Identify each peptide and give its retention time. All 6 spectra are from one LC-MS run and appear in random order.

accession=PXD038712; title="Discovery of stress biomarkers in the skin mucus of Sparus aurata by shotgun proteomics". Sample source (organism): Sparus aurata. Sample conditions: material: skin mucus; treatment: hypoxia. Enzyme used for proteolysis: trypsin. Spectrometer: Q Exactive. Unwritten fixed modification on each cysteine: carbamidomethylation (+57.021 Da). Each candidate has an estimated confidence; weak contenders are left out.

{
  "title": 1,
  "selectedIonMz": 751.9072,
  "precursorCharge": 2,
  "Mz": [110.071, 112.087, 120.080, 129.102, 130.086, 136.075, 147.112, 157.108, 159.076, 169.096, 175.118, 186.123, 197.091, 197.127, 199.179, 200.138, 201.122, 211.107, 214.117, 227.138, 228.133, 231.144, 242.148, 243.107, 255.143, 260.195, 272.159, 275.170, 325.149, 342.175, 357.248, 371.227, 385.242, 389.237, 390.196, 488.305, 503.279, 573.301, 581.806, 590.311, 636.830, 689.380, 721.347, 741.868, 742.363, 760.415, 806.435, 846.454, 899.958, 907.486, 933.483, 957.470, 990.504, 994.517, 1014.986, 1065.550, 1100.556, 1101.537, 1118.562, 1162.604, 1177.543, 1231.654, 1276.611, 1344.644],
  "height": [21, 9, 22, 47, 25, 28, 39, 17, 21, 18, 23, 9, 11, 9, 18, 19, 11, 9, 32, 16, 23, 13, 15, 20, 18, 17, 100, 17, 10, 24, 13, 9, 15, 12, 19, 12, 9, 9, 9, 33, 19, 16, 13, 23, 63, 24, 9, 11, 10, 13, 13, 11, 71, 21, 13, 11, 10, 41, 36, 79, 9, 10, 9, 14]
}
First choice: TGLIQGSGTAEVELK [99%]
Fragment assignments: 129.10 -> y1-H2O, 130.09 -> y1-NH3, 147.11 -> y1, 159.08 -> b2, 260.20 -> y2, 272.16 -> b3, 357.25 -> a4, 371.23 -> y3-H2O, 385.24 -> b4, 389.24 -> y3, 488.31 -> y4, 846.45 -> y8, 933.48 -> y9, 990.50 -> y10, 1100.56 -> y11-H2O, 1101.54 -> y11-NH3, 1118.56 -> y11, 1231.65 -> y12
Elution time: 79.5 minutes

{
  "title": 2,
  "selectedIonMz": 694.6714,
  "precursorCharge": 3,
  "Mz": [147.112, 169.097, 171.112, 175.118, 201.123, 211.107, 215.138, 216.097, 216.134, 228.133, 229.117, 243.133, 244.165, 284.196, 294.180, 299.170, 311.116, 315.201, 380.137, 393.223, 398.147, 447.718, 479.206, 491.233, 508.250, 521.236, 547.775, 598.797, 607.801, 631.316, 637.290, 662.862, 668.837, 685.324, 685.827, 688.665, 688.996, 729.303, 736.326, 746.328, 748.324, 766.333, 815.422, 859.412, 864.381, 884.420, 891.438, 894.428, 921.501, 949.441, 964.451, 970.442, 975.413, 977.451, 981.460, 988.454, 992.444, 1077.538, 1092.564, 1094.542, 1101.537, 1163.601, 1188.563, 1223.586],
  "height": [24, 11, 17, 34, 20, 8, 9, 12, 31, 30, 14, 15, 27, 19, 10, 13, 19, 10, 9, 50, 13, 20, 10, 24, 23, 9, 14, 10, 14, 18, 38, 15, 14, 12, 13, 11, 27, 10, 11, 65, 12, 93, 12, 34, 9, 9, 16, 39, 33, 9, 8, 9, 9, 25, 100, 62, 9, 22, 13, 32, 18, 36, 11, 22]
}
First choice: KGESQTDIEISKEEDFAR [99%]
Fragment assignments: 169.10 -> b2-NH3, 175.12 -> y1, 201.12 -> int IS, 215.14 -> int IE-CO, 216.10 -> int SQ, 216.13 -> int SK, 229.12 -> int DI, 243.13 -> int IE, 393.22 -> y3, 447.72 -> y7²⁺, 491.23 -> y8²⁺, 508.25 -> y4, 547.78 -> y9²⁺, 637.29 -> y5, 668.84 -> y11²⁺, 688.67 -> precursor-H2O³⁺, 689.00 -> precursor-NH3³⁺, 729.30 -> b7-NH3, 746.33 -> b7, 748.32 -> y6-H2O, 766.33 -> y6, 859.41 -> b8, 884.42 -> y15²⁺, 894.43 -> y7, 970.44 -> b9-H2O, 977.45 -> y17²⁺, 981.46 -> y8, 988.45 -> b9, 1094.54 -> y9, 1101.54 -> b10, 1188.56 -> b11, 1223.59 -> y10
Elution time: 50.8 minutes

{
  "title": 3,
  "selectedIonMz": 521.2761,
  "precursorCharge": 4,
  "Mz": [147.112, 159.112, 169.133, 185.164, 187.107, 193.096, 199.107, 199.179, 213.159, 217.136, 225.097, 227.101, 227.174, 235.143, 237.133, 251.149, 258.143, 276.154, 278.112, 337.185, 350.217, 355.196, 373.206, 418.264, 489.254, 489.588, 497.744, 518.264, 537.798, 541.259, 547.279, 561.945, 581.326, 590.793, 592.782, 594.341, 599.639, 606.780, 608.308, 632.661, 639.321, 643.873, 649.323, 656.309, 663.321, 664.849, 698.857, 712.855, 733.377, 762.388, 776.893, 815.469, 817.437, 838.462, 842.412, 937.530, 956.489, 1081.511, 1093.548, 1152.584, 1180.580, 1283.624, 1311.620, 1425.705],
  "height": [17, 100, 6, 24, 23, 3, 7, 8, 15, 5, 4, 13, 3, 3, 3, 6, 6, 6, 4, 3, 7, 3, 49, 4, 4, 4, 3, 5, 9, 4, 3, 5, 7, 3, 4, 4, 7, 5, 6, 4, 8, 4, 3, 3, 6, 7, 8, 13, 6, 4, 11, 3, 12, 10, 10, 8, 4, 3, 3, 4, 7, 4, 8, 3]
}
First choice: SVVLMSHLGRPDGNFVPEK [99%]
Fragment assignments: 147.11 -> y1, 159.11 -> a2, 185.16 -> int VL-CO, 187.11 -> b2, 199.11 -> int PE-CO, 213.16 -> int VL, 225.10 -> int SH, 227.10 -> int PE, 251.15 -> int HL, 258.14 -> y2-H2O, 276.15 -> y2, 355.20 -> y3-H2O, 373.21 -> y3, 489.25 -> y13³⁺, 489.59 -> y13³⁺+i, 518.26 -> y14³⁺, 561.95 -> y15³⁺, 599.64 -> y16³⁺, 608.31 -> y11²⁺, 632.66 -> y17³⁺, 664.85 -> y12²⁺, 733.38 -> y6, 776.89 -> y14²⁺, 842.41 -> y15²⁺
Likely co-fragmented peptide: GGYVLHVGTVYGTLK (3+, m/z 521.96): 278.11 -> b3, 418.26 -> y4, 581.33 -> y5, 838.46 -> y8, 937.53 -> y9
Elution time: 94.6 minutes

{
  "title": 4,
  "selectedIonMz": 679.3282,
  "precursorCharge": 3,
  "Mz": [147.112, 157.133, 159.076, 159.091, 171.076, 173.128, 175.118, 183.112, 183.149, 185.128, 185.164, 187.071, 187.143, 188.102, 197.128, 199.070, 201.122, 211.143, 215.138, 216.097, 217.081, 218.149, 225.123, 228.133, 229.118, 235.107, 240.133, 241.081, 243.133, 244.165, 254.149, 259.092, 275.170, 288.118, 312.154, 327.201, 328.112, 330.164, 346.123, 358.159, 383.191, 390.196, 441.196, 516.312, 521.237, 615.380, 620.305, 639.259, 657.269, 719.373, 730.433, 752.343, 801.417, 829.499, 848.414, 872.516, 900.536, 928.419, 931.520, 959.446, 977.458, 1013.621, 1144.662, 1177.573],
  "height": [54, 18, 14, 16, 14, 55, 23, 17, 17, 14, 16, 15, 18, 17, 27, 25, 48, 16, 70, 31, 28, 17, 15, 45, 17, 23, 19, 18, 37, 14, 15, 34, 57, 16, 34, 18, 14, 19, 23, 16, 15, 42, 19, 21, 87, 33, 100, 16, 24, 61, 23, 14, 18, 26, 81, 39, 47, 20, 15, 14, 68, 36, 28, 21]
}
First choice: ELSEESLASLEEVVMDGAK [99%]
Fragment assignments: 147.11 -> y1, 157.13 -> int LA-CO, 159.08 -> int AS, 185.13 -> int LA, 199.07 -> int SE-H2O, 201.12 -> y2-NH3, 215.14 -> a2, 217.08 -> int SE, 218.15 -> y2, 225.12 -> b2-H2O, 229.12 -> int EV, 241.08 -> int EE-H2O, 243.13 -> b2, 259.09 -> int EE, 275.17 -> y3, 312.15 -> b3-H2O, 328.11 -> int SEE-H2O, 330.16 -> b3, 346.12 -> int SEE, 358.16 -> int EEV, 390.20 -> y4, 441.20 -> b4-H2O, 521.24 -> y5, 620.31 -> y6, 657.27 -> b6-H2O, 719.37 -> y7, 848.41 -> y8, 928.42 -> b9-H2O, 959.45 -> y9-H2O, 977.46 -> y9, 1177.57 -> y11
Elution time: 145.8 minutes

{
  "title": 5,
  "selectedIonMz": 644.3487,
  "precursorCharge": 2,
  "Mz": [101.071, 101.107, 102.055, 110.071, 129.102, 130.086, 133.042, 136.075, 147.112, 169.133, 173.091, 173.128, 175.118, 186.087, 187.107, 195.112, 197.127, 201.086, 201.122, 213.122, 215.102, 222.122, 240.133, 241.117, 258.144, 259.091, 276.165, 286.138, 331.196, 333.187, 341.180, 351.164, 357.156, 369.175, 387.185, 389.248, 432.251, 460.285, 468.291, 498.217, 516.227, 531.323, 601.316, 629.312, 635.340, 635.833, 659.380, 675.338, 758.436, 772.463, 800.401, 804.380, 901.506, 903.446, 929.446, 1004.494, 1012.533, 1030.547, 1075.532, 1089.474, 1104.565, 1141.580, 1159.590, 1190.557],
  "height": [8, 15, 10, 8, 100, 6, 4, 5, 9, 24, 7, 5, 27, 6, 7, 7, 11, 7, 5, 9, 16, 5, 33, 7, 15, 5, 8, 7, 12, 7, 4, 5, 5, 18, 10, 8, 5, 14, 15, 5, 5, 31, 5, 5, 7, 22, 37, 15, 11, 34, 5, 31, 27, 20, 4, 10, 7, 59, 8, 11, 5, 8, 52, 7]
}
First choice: KEEELQAALTR [99%]
Fragment assignments: 101.07 -> Q immonium, 101.11 -> a1, 102.06 -> E immonium, 175.12 -> y1, 240.13 -> b2-H2O, 241.12 -> b2-NH3, 258.14 -> b2, 259.09 -> int EE, 276.17 -> y2, 369.18 -> b3-H2O, 387.19 -> b3, 389.25 -> y3, 460.29 -> y4, 498.22 -> b4-H2O, 516.23 -> b4, 531.32 -> y5, 601.32 -> a5, 629.31 -> b5, 635.34 -> precursor-H2O²⁺, 635.83 -> precursor-NH3²⁺, 659.38 -> y6, 772.46 -> y7, 901.51 -> y8, 1012.53 -> b9, 1030.55 -> y9, 1141.58 -> y10-H2O, 1159.59 -> y10
Likely co-fragmented peptide: VDATVENEVASR (2+, m/z 645.32): 215.10 -> b2, 286.14 -> b3, 333.19 -> y3, 432.25 -> y4, 675.34 -> y6, 804.38 -> y7, 903.45 -> y8, 1004.49 -> y9, 1075.53 -> y10, 1190.56 -> y11
Elution time: 37.8 minutes

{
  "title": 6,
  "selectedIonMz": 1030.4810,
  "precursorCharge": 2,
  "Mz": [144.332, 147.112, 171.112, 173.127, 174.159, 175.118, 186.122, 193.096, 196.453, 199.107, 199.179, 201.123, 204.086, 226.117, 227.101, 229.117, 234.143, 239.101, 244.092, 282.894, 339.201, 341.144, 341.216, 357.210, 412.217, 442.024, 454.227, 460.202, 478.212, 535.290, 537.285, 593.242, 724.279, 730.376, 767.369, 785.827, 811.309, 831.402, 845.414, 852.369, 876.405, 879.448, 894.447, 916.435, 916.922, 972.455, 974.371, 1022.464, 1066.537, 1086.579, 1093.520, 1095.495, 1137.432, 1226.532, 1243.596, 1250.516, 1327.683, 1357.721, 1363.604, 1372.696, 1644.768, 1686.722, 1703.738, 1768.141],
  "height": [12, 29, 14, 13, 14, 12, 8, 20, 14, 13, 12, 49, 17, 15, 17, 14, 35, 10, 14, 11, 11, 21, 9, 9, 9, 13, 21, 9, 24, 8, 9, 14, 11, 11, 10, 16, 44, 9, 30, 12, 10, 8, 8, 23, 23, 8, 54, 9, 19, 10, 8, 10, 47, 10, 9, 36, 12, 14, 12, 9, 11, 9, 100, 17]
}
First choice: DLKPENLLYYSMDEDSK [99%]
Fragment assignments: 147.11 -> y1, 199.11 -> int PE-CO, 201.12 -> a2, 227.10 -> int PE, 229.12 -> b2, 234.14 -> y2, 244.09 -> int EN, 339.20 -> b3-H2O, 341.14 -> int PEN, 341.22 -> int NLL, 357.21 -> b3, 454.23 -> int PENL, 460.20 -> y4-H2O, 478.21 -> y4, 593.24 -> y5, 724.28 -> y6, 730.38 -> int PENLLY, 811.31 -> y7, 852.37 -> y14²⁺, 974.37 -> y8, 1086.58 -> b9, 1137.43 -> y9, 1250.52 -> y10, 1363.60 -> y11, 1686.72 -> y14-NH3, 1703.74 -> y14
Elution time: 119.7 minutes